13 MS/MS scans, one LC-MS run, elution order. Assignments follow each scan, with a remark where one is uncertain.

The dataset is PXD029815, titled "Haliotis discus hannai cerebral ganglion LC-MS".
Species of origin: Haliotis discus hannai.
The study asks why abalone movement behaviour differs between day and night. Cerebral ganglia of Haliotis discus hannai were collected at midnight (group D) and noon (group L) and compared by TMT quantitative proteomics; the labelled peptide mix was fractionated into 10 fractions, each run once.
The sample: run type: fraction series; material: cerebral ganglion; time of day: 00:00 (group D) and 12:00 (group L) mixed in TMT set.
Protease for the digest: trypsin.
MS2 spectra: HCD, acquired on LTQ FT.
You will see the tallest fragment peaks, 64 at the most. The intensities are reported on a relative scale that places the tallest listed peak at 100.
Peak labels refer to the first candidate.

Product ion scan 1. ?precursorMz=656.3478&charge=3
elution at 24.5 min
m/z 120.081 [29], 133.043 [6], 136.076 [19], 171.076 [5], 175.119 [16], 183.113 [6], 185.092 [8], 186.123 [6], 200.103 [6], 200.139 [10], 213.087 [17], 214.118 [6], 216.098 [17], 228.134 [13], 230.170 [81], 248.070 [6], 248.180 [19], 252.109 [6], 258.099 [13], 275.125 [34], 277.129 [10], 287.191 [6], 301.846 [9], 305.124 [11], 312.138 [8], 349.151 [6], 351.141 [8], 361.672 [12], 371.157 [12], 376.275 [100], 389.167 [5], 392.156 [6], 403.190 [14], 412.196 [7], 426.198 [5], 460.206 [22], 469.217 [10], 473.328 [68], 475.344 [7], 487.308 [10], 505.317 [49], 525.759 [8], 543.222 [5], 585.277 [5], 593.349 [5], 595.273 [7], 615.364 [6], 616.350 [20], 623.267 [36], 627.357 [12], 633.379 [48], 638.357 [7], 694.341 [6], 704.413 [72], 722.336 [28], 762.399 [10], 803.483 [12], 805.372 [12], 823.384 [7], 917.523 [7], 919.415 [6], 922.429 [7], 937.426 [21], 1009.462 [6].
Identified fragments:
y1 +K[TMT6plex]	376.275
y2 +E	505.317
y3 +Q	633.379
y4 +A	704.413
y5 +V	803.483
y6 +N	917.523
b2 +HH	275.125
b3 +N	389.167
b4 +A	460.206
b5 +Y	623.267
b5^2	312.138
b6 +V	722.336
b6^2	361.672
b7 +T	823.384
b7^2	412.196
b8 +N	937.426
b8^2	469.217
b9^2 +L	525.759
y2-H2O	487.308
y3-H2O	615.364
y3-NH3	616.350
b3-H2O	371.157
b7-H2O	805.372
b7-H2O^2	403.190
b8-H2O	919.415
a5	595.273
a6	694.341
internal NV-CO	186.123
internal AQ	200.103
internal NL-CO	200.139
internal NV	214.118
internal TN	216.098
internal NL	228.134
internal HN	252.109
internal NAY	349.151
imm Y	136.076
cleaved tag	230.170
Candidates, best first:
* HHNAYVTNLNVAQEK[TMT6plex] | 0.99

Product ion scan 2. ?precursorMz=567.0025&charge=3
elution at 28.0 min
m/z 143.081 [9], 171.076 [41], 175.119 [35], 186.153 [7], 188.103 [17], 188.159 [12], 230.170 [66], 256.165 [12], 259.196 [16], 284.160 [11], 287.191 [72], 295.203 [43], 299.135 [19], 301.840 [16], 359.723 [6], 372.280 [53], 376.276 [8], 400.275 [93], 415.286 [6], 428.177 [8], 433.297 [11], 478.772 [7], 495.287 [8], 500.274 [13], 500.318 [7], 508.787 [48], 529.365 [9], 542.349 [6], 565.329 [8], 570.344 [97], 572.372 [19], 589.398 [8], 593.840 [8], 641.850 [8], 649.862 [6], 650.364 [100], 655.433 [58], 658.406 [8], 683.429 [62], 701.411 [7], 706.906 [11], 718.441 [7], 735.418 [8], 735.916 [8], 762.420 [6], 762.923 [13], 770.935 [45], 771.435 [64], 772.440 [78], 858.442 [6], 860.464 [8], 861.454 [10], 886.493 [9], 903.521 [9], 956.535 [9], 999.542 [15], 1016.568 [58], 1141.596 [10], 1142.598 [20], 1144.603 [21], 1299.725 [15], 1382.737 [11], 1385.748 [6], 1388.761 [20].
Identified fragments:
y1 +R	175.119
y3 +GK[TMT6plex]	589.398
y3^2	295.203
y4 +E	718.441
y4^2	359.723
y6 +GQ	903.521
y7 +P[Oxidation]	1016.568
y7^2	508.787
y8^2 +L	565.329
y9^2 +G	593.840
y10 +P[Oxidation]	1299.725
y10^2	650.364
y11^2 +L	706.906
b1 +[TMT6plex]-G	287.191
b2 +L	400.275
b4 +P[Oxidation]G	570.344
b5 +L	683.429
y3-NH3	572.372
y4-NH3	701.411
y6-NH3	886.493
y7-NH3	999.542
y7-NH3^2	500.274
y10-NH3^2	641.850
a1	259.196
a2	372.280
a4	542.349
a5	655.433
internal P[Oxidation]G-CO	143.081
internal P[Oxidation]G	171.076
internal LP[Oxidation]G	284.160
internal P[Oxidation]GQ	299.135
internal GK[TMT6plex]	415.286
internal P[Oxidation]GQE	428.177
cleaved tag	230.170
Candidates, best first:
* [TMT6plex]-GLP[Oxidation]GLP[Oxidation]GQEGK[TMT6plex]R | 0.90

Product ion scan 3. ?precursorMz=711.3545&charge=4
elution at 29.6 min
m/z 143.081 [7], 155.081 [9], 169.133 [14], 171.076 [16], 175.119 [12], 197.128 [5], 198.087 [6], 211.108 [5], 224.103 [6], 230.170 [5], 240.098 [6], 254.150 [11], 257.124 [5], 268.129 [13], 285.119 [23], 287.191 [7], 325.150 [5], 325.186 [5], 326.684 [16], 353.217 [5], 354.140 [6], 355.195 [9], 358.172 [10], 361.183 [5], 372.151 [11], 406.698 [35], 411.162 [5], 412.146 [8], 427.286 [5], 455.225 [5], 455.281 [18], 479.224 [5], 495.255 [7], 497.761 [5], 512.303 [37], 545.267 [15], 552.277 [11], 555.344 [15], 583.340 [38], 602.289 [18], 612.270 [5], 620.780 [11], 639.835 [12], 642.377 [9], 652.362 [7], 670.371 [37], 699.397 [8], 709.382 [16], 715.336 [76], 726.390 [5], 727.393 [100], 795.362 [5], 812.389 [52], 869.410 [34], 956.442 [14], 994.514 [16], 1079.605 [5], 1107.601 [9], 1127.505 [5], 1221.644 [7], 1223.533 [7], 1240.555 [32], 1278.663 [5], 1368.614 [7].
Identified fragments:
y1 +R	175.119
y3 +GE	361.183
y5 +PS	545.267
y6 +G	602.289
y7 +P[Oxidation]	715.336
y7^2	358.172
y8 +P	812.389
y8^2	406.698
y9 +G	869.410
y10 +S	956.442
y12 +GN	1127.505
y13 +P[Oxidation]	1240.555
y13^2	620.780
y15 +GA	1368.614
b1 +[TMT6plex]-G	287.191
b3 +PA	455.281
b4 +G	512.303
b5 +A	583.340
b6 +S	670.371
b7 +G	727.393
b10 +PP[Oxidation]G	994.514
b11 +L	1107.601
b12 +N	1221.644
b13 +G	1278.663
y8-NH3	795.362
y13-NH3	1223.533
y13-NH3^2	612.270
b6-H2O	652.362
b7-H2O	709.382
a3	427.286
a5	555.344
a6	642.377
a7	699.397
a11	1079.605
internal P[Oxidation]G-CO	143.081
internal GP	155.081
internal PV-CO	169.133
internal P[Oxidation]G	171.076
internal PV	197.128
internal PP[Oxidation]	211.108
internal GPV	254.150
internal GPP[Oxidation]	268.129
internal P[Oxidation]GN	285.119
internal GPP[Oxidation]G	325.150
internal PVGA	325.186
internal P[Oxidation]GNS	372.151
internal P[Oxidation]GLNG	455.225
internal PP[Oxidation]GLN	495.255
internal PP[Oxidation]GLNG	552.277
cleaved tag	230.170
Candidates, best first:
* [TMT6plex]-GPAGASGPP[Oxidation]GLNGPVGAP[Oxidation]GNSGPP[Oxidation]GPSGER | 0.70
* none of these | 0.30

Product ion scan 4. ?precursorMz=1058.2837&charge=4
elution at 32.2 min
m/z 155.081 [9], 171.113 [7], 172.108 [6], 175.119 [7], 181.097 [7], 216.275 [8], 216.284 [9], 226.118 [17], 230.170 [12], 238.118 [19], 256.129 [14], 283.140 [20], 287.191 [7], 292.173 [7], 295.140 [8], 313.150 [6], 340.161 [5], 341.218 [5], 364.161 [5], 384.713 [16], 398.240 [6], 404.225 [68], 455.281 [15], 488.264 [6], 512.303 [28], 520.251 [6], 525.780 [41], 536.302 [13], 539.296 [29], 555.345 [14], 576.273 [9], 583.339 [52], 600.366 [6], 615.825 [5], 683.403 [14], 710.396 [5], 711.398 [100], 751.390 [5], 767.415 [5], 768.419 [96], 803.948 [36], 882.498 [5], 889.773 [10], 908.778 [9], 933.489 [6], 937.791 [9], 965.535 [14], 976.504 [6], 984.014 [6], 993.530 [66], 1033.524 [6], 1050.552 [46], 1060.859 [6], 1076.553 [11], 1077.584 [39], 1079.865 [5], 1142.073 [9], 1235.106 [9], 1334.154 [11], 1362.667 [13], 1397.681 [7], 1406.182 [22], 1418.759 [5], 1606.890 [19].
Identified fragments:
y1 +R	175.119
y4 +TGA	404.225
y6 +GD	576.273
y19^2	1142.073
y21^2 +GE	1235.106
y23^2 +PT	1334.154
y23^3	889.773
y24^2 +G	1362.667
y24^3	908.778
y25^2 +S	1406.182
y25^3	937.791
b1 +[TMT6plex]-G	287.191
b3 +PA	455.281
b4 +G	512.303
b5 +A	583.339
b6 +Q	711.398
b7 +G	768.419
b9 +PQ	993.530
b10 +G	1050.552
b14	1418.759
b7-NH3	751.390
b9-NH3	976.504
b10-NH3	1033.524
a5	555.345
a6	683.403
a9	965.535
internal GP	155.081
internal GL	171.113
internal PQ	226.118
internal GPT-H2O	238.118
internal GPT	256.129
internal QGP	283.140
internal GPTG	313.150
internal GPQG	340.161
cleaved tag	230.170
Candidates, best first:
* [TMT6plex]-GPAGAQGPQGPTGLSGPTGEM[Oxidation]GQTGSDGK[TMT6plex]DGAK[TMT6plex]GDTGAR via the M+1 peak | 0.85
* none of these | 0.15

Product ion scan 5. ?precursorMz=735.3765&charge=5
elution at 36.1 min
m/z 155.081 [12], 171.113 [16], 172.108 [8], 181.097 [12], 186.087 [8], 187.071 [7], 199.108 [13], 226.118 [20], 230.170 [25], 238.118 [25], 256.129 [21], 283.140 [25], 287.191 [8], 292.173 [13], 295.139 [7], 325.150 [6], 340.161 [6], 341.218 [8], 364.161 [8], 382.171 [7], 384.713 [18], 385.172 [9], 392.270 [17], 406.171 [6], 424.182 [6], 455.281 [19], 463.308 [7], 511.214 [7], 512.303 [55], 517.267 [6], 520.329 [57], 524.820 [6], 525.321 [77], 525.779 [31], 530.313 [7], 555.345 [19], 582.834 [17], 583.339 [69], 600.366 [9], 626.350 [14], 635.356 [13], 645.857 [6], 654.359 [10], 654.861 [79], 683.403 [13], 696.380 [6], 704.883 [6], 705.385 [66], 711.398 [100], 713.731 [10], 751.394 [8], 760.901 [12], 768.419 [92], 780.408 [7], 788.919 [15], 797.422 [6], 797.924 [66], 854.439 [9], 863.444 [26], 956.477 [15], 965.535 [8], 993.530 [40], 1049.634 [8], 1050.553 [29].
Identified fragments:
y13^2	863.444
y15^2 +GE	956.477
b1 +[TMT6plex]-G	287.191
b3 +PA	455.281
b4 +G	512.303
b5 +A	583.339
b6 +Q	711.398
b7 +G	768.419
b9 +PQ	993.530
b10 +G	1050.553
y13-H2O^2	854.439
b7-NH3	751.394
a5	555.345
a6	683.403
a9	965.535
internal PAG	226.118
internal GPT-H2O	238.118
internal GPT	256.129
internal QGP	283.140
internal GPQG	340.161
internal PTGE	385.172
internal DGK[TMT6plex]	530.313
cleaved tag	230.170
Candidates, best first:
* [TMT6plex]-GPAGAQGPQGPTGLSGPTGEM[Oxidation]GQTGSDGK[TMT6plex]DGAK[TMT6plex] via the M+1 peak | 0.90

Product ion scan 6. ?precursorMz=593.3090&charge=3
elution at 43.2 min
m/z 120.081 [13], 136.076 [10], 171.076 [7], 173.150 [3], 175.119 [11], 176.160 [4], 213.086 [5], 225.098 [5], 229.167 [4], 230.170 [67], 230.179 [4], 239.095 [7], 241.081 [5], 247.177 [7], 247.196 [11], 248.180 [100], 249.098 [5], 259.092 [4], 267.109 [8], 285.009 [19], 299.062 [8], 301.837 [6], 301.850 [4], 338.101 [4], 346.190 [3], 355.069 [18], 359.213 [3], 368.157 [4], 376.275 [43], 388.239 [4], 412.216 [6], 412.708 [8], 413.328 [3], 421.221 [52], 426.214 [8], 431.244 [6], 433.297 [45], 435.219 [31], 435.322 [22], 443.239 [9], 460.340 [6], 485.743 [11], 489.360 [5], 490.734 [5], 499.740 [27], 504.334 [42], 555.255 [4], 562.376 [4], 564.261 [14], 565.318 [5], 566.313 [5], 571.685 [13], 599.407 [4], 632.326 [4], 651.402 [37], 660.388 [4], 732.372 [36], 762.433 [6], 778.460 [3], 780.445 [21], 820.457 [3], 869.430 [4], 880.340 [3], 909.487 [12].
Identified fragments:
y1 +K[TMT6plex]	376.275
y2 +G	433.297
y3 +A	504.334
y4 +F	651.402
y5 +E	780.445
y6 +E	909.487
b2 +[TMT6plex]-GT	388.239
b6	732.372
b7 +H	869.430
b7^2	435.219
b8^2 +E	499.740
b9^2 +E	564.261
y5-H2O	762.433
b7-H2O^2	426.214
b8-H2O^2	490.734
b9-H2O^2	555.255
internal EE-H2O	241.081
internal HE-H2O	249.098
internal EE	259.092
internal HE	267.109
imm F	120.081
cleaved tag	230.170
Candidates, best first:
* [TMT6plex]-GTGATDHEEFAGK[TMT6plex] | 0.99

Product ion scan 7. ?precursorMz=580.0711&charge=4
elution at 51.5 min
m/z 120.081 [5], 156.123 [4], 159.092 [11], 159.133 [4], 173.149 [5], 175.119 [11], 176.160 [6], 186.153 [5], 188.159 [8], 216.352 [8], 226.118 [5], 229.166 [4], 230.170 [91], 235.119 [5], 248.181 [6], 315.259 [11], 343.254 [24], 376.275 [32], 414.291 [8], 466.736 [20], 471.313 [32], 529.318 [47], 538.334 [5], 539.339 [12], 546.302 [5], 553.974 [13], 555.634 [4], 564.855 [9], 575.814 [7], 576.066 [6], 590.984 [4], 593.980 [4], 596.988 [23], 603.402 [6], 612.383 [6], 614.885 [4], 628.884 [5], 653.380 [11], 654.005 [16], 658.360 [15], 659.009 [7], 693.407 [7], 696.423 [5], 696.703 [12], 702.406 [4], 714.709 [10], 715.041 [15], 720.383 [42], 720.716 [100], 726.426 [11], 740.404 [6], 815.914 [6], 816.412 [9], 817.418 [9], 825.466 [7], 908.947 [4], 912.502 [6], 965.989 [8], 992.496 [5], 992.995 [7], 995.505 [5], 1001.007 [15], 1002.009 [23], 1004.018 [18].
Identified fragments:
y1 +K[TMT6plex]	376.275
y2 +Y	539.339
y3 +N	653.380
y5^2 +QE[Cation:Na]	466.736
y9^3	553.974
y10^3 +E	596.988
y12^3 +AD	659.009
b1 +[TMT6plex]-L	343.254
b2 +A	414.291
b3 +D	529.318
b4 +E	658.360
b6^2 +LK[TMT6plex]	564.855
b7^2 +Q	628.884
b8^2 +E	693.407
a1	315.259
prec-NH3^4	575.814
cleaved tag	230.170
prec-NH3^4 isotope	576.066
Candidates, best first:
* [TMT6plex]-LADELK[TMT6plex]QEQENYK[TMT6plex] and a sodium ion in place of a proton (+21.982 Da), position not fixed by the fragments | 0.90

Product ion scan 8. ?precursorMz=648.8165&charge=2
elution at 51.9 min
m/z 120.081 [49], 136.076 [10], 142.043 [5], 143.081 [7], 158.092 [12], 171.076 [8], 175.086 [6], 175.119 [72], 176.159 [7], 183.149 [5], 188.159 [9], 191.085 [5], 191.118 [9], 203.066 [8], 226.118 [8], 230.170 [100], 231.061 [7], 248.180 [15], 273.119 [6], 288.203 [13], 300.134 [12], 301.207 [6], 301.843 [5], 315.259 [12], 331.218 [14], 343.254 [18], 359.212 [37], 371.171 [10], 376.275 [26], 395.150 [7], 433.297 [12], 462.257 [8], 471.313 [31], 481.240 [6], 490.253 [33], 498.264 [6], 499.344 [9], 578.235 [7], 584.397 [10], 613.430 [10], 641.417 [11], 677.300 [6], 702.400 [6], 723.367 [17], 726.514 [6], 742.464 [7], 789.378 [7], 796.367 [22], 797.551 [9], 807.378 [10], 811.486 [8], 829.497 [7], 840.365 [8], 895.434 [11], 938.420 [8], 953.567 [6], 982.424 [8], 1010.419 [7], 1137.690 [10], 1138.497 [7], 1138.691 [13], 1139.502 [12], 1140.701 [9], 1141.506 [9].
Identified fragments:
y1 +R	175.119
y6	807.378
y7 +M	938.420
b1 +[TMT6plex]-E	359.212
b2 +M	490.253
y1-NH3	158.092
y2-NH3	273.119
a1	331.218
a2	462.257
internal PWS	371.171
imm F	120.081
cleaved tag	230.170
Candidates, best first:
* [TMT6plex]-EMPWSFDR | 0.30
* [TMT6plex]-EMP[Oxidation]WAFDR | 0.20
* none of these | 0.50

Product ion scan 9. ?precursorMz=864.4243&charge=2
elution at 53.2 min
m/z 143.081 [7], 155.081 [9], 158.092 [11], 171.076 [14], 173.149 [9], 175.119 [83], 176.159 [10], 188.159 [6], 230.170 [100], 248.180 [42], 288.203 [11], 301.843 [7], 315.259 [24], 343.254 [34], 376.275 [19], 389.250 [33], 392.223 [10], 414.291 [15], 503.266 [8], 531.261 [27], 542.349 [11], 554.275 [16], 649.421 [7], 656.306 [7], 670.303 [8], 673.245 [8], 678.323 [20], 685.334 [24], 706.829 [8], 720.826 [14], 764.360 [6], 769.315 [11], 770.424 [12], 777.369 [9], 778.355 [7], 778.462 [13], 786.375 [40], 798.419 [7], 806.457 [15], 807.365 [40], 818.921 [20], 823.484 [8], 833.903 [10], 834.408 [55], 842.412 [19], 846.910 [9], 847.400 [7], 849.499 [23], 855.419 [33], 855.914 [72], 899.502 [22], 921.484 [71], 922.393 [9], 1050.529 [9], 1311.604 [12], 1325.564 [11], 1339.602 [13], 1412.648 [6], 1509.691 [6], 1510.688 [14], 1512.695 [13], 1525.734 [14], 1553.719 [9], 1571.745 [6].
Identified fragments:
y1 +R	175.119
y2 +L	288.203
y3 +T	389.250
y5 +C[Carbamidomethyl]E	678.323
y6 +E	807.365
y7 +D	922.393
b1 +[TMT6plex]-I	343.254
b2 +A	414.291
b3 +Q	542.349
b5 +LE[Cation:Na]	806.457
b6 +D	921.484
b7 +E	1050.529
b9 +C[Carbamidomethyl]E	1339.602
b11 +TL	1553.719
y1-NH3	158.092
a1	315.259
a5	778.462
a9	1311.604
a11	1525.734
prec-H2O^2	855.419
prec-NH3^2	855.914
cleaved tag	230.170
Candidates, best first:
* [TMT6plex]-IAQLEDEC[Carbamidomethyl]ETLR + a sodium ion in place of a proton (+21.982 Da) (site open) | 0.90

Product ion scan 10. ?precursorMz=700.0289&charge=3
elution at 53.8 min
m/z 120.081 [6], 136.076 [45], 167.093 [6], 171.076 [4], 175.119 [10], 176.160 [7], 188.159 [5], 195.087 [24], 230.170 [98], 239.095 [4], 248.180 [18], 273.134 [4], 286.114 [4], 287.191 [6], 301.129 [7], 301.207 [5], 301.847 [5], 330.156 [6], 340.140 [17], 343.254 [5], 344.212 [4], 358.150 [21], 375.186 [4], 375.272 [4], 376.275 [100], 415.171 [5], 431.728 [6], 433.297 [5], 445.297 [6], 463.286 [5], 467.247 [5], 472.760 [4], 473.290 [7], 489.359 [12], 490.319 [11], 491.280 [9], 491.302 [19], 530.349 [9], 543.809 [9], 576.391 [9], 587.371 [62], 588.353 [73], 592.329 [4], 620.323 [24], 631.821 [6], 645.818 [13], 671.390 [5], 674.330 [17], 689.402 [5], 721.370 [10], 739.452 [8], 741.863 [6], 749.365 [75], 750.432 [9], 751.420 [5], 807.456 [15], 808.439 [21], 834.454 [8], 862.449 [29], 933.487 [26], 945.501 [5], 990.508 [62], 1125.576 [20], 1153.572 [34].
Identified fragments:
y1 +K[TMT6plex]	376.275
y2 +N[Deamidated]	491.302
y3 +P	588.353
y4 +Y	751.420
y5 +G	808.439
y6 +H	945.501
b1 +[TMT6plex]-G	287.191
b2 +G	344.212
b3 +F	491.280
b4 +E	620.323
b5 +E	749.365
b6 +I	862.449
b7 +A	933.487
b8 +G	990.508
b9 +Y	1153.572
b10^2 +H	645.818
b11^2 +G	674.330
y2-H2O	473.290
a3	463.286
a4	592.329
a5	721.370
a6	834.454
a9	1125.576
internal HG-CO	167.093
internal HG	195.087
internal YH-CO	273.134
internal YH	301.129
internal GYH	358.150
internal GYHG	415.171
imm F	120.081
imm Y	136.076
cleaved tag	230.170
Candidates, best first:
* [TMT6plex]-GGFEEIAGYHGYPN[Deamidated]K[TMT6plex] | 0.90
* [TMT6plex]-GGFEEIAGYHGYPNK[TMT6plex] via the M+1 peak | 0.05

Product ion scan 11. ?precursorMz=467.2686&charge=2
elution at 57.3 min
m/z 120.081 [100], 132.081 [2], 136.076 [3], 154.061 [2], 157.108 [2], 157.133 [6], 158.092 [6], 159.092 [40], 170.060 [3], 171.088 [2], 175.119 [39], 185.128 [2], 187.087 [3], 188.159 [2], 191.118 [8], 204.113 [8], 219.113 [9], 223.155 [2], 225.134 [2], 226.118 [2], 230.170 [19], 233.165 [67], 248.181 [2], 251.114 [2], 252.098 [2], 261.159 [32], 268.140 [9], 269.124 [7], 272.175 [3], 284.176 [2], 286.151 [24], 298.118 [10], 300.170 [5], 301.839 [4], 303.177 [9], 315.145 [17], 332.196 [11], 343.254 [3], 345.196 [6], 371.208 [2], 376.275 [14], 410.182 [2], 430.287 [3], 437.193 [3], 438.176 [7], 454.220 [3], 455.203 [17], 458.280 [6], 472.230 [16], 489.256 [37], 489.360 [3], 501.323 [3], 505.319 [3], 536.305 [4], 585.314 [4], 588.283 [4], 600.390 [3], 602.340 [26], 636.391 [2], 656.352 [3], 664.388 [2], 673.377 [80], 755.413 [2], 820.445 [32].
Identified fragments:
y1 +R	175.119
y2 +Q	303.177
y3 +W	489.256
y4 +I	602.340
y5 +A	673.377
y6 +F	820.445
b2 +IF	261.159
b3 +A	332.196
y1-H2O	157.108
y1-NH3	158.092
y2-NH3	286.151
y3-NH3	472.230
y4-NH3	585.314
y5-NH3	656.352
a2	233.165
internal AI-CO	157.133
internal AI	185.128
internal FA-CO	191.118
internal FA	219.113
internal IW-CO	272.175
internal IW	300.170
internal WQ	315.145
internal AIW	371.208
imm F	120.081
imm W	159.092
Candidates, best first:
* IFAIWQR | 0.99

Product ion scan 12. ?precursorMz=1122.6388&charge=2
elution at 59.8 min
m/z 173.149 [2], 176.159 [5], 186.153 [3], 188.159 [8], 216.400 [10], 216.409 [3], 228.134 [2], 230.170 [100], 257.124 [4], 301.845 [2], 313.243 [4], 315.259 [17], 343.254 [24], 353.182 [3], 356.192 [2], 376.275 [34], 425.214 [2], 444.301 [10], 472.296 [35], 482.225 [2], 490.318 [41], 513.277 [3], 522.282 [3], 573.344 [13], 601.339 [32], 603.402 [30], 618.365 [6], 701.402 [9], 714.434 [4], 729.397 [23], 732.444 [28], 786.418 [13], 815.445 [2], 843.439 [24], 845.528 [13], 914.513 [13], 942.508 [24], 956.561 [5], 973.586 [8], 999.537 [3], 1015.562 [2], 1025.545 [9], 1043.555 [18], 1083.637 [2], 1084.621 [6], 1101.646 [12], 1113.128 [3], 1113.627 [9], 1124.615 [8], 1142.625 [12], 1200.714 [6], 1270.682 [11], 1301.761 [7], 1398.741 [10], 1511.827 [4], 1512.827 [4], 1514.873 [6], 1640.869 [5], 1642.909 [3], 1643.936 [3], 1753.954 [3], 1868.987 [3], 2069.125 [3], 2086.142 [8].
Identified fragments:
y1 +K[TMT6plex]	376.275
y2 +N	490.318
y3 +I	603.402
y4 +E	732.444
y5 +I	845.528
y6 +Q	973.586
y7 +Q	1101.646
y8 +V	1200.714
y9 +T	1301.761
y12 +GGV	1514.873
b1 +[TMT6plex]-L	343.254
b2 +E	472.296
b3 +E	601.339
b4 +Q	729.397
b5 +G	786.418
b6 +G	843.439
b7 +V	942.508
b8 +T	1043.555
b9 +V	1142.625
b10 +Q	1270.682
b11 +Q	1398.741
b12 +I	1511.827
b13 +E	1640.869
b14 +I	1753.954
y4-H2O	714.434
y6-NH3	956.561
y7-H2O	1083.637
y7-NH3	1084.621
b8-H2O	1025.545
b9-H2O	1124.615
a1	315.259
a2	444.301
a3	573.344
a4	701.402
a6	815.445
a7	914.513
a8	1015.562
prec-H2O^2	1113.128
prec-NH3^2	1113.627
internal VQ	228.134
internal QQ	257.124
internal VQQ	356.192
cleaved tag	230.170
b12 isotope	1512.827
Candidates, best first:
* [TMT6plex]-LEEQGGVTVQQIEINK[TMT6plex] via the M+1 peak | 0.99

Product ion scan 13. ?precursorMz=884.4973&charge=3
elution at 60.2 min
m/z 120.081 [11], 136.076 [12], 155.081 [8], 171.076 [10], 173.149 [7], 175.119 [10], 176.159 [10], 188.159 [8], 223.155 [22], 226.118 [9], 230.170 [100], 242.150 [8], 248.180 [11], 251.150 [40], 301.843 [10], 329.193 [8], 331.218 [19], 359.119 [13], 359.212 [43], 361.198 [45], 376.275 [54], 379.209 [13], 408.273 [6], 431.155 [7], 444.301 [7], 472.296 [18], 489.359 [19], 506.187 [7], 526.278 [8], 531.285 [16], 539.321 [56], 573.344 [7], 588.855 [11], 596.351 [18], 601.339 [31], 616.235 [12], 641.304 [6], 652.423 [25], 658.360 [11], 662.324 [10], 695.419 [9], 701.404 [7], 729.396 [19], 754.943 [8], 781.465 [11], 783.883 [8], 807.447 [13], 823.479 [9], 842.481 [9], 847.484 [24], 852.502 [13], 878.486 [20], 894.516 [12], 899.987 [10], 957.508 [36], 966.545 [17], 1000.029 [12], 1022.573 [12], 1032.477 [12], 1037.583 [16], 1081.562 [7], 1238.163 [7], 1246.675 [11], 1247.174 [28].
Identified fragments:
y1 +K[TMT6plex]	376.275
y2 +L	489.359
y3 +Y	652.423
y4 +E	781.465
y5 +A	852.502
y6 +N	966.545
y7 +A	1037.583
y9^2 +NK[TMT6plex]	754.943
y11^2 +NA	847.484
b1 +[TMT6plex]-E	359.212
b2 +L	472.296
b3 +E	601.339
b4 +G	658.360
b5 +A	729.396
b6 +L	842.481
b7 +D	957.508
b11^2	807.447
b13^2 +AN	899.987
b15^2 +AE	1000.029
b16^2 +Y	1081.562
a1	331.218
a2	444.301
a3	573.344
a5	701.404
prec-NH3^3	878.486
internal GAL	242.150
imm Y	136.076
cleaved tag	230.170
Candidates, best first:
* [TMT6plex]-ELEGALDNANK[TMT6plex]ANAEYLK[TMT6plex] via the M+1 peak | 0.99